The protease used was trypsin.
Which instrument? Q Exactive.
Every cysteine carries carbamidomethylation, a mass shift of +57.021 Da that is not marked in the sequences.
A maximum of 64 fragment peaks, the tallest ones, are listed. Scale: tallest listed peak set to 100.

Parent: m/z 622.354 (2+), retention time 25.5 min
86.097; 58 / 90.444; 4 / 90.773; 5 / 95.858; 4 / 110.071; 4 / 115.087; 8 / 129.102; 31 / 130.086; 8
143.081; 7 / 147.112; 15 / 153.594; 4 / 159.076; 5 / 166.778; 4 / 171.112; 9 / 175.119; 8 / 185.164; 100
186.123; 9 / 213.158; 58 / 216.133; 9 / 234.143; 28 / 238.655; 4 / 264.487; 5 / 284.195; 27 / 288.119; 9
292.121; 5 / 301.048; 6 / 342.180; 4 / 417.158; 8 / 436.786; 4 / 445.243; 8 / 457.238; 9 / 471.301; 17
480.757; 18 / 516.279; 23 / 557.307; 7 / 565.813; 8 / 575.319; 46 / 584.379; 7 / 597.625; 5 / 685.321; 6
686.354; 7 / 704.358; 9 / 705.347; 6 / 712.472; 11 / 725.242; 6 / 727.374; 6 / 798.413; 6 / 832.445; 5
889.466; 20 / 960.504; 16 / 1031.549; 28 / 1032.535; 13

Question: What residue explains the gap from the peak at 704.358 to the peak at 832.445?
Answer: Subtraction gives 128.087, which matches the residue mass of lysine (K) (128.095).

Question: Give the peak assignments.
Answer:
185.164,a2+
213.158,b2+
86.097,immonium L/I
575.319,y5+
129.102,y1-H2O+
234.143,y2+
1031.549,y10+
284.195,b3+
516.279,y10++
889.466,y8+
480.757,y9++
960.504,y9+
147.112,y1+
704.358,y6+
171.112,internal VA
216.133,y2-H2O+
186.123,internal GK
445.243,y8++
565.813,y11++
130.086,y1-NH3+
115.087,internal AA-CO
686.354,y6-H2O+
143.081,internal AA
557.307,y5-H2O+
832.445,y7+
342.180,internal PML

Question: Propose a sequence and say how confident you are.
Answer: LVAAGKEPMLSK
Certainty: very strong, 99%

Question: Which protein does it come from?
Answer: Uncharacterized protein (NITMOv2_3627, A0A0K2GGQ6), residues 192 to 203.